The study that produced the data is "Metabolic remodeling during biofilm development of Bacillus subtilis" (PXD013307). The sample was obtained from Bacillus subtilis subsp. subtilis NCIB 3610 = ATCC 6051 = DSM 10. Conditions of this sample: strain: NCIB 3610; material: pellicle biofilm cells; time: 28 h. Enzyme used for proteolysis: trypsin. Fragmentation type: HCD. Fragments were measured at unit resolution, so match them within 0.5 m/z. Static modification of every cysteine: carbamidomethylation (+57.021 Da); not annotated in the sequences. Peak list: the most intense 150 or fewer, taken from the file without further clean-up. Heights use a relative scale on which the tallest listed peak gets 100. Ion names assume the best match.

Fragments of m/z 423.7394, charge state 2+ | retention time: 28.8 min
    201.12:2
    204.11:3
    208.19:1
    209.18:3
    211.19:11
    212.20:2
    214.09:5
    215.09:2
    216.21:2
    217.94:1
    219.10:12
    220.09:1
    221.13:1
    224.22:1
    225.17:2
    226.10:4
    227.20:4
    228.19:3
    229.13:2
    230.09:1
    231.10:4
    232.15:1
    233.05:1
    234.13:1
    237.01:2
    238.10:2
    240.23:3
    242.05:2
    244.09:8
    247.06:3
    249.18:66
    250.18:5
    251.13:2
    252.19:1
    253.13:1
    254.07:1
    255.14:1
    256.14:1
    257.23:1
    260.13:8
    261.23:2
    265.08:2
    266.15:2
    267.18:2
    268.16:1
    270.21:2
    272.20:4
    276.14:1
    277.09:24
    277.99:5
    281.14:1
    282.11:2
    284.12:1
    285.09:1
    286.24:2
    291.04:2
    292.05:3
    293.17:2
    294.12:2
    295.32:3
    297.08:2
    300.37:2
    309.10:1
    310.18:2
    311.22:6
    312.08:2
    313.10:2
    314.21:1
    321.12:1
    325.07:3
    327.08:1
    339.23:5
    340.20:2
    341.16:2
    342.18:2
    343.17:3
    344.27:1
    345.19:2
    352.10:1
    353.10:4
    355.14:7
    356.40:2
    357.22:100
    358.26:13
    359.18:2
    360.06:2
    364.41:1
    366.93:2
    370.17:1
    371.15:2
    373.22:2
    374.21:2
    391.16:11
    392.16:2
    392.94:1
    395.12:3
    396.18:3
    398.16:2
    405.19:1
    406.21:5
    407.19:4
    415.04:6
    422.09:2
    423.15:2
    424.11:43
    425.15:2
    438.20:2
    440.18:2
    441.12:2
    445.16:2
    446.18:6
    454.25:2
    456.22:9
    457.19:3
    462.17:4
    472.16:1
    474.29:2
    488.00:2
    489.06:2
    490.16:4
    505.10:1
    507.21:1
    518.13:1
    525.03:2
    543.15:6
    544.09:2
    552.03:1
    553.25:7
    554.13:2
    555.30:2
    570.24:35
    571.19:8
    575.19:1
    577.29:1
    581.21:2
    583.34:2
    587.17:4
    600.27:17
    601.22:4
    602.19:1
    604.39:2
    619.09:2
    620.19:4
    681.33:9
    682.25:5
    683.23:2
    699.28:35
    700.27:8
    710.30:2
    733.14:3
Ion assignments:
260.13: y(2) +IK
357.22: y(3) +P
456.22: y(4) +V
570.24: y(5) +N
699.28: y(6) +E
277.09: b(2) +FE
391.16: b(3) +N
490.16: b(4) +V
587.17: b(5) +P
553.25: y(5)-17
681.33: y(6)-18
249.18: a(2)
358.26: y(3) M+1
392.16: b(3) M+1
457.19: y(4) M+1
554.13: y(5)-17 M+1
571.19: y(5) M+1
Candidates, best first:
1) FENVPIK [99%]
Modifications: none | Precursor error: -0.5 ppm | Bonds covered: 5 of 6 | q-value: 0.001 | Protein match: CdaA regulatory protein CdaR (cdaR, O34659) | Protein's organism: Bacillus subtilis | Neutral mass: 845.464 Da | Order not shown by the fragments: I6-K7